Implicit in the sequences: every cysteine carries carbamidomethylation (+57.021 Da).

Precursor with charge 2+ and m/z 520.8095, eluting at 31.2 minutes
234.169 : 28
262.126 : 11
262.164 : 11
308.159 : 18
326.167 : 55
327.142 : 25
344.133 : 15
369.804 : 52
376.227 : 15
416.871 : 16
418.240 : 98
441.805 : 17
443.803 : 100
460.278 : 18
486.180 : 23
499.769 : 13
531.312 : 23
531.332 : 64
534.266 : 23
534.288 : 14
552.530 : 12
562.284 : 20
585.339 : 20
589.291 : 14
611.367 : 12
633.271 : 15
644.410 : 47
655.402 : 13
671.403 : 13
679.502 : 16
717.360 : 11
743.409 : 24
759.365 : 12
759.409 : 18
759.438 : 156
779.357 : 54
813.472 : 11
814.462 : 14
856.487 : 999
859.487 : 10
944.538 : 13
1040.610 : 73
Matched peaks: 418.240 y3 +KDR; 531.332 y4 +L; 644.410 y5 +I; 759.438 y6 +D; 856.487 y7 +P; 1040.610 precursor
Best candidate: ALPDILKDR, 99%
Theoretical neutral mass: 1039.6026 Da; Intensity explained: 65%; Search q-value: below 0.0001; Taxon: Brucella abortus; Neutral mass: 1039.604 Da

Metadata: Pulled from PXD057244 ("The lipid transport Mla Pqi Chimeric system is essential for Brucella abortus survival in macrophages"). The sample under study is from Brucella abortus. Cells lysed with DDM buffer and sonicated; avidin blocking; MpcA-StrepTag affinity purification on MagStrep XT beads; FASP tryptic digestion; LC-MS/MS on a timsTOF Pro. Conditions of this sample: material: cell lysate; extract: Strep-tag affinity pull-down of MpcA (MagStrep XT beads). The digestion used trypsin. The data come from timsTOF Pro.